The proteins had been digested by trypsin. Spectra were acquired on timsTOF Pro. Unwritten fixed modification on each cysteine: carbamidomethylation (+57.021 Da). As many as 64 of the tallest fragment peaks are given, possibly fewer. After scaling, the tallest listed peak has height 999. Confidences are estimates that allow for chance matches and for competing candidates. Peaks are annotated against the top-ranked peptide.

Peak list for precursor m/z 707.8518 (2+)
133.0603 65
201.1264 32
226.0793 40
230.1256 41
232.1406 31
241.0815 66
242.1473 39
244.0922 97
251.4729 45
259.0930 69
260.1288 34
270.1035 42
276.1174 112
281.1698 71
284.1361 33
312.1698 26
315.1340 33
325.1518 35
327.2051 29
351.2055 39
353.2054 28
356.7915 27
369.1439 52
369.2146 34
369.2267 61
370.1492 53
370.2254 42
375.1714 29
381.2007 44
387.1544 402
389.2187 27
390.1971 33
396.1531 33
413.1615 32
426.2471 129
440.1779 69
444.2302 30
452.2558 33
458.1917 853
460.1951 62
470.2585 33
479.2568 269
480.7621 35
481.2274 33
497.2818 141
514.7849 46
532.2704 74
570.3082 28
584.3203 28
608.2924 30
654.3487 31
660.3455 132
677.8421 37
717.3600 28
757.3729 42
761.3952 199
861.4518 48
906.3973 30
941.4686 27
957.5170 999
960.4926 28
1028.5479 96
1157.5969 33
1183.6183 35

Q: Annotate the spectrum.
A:
241.0815	b2-H2O
244.0922	int(DQ)
259.0930	b2
369.1439	b3-H2O
369.2146	int(APVT)
369.2267	y3
381.2007	y7²⁺
387.1544	b3
426.2471	y4
440.1779	b4-H2O
458.1917	b4
470.2585	y9-H2O²⁺
479.2568	y9²⁺
497.2818	y5
514.7849	y10²⁺
660.3455	y6
761.3952	y7
957.5170	y9
1028.5479	y10

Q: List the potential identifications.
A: [Acetyl]-TDQAPVTYAGPPR
P(correct): 0.99
Alternative assignments: none close

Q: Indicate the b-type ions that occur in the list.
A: b2, b3 and b4.

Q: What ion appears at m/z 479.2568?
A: m/z 479.2568, ion y9²⁺, the last 9 residues (PVTYAGPPR), charge 2+.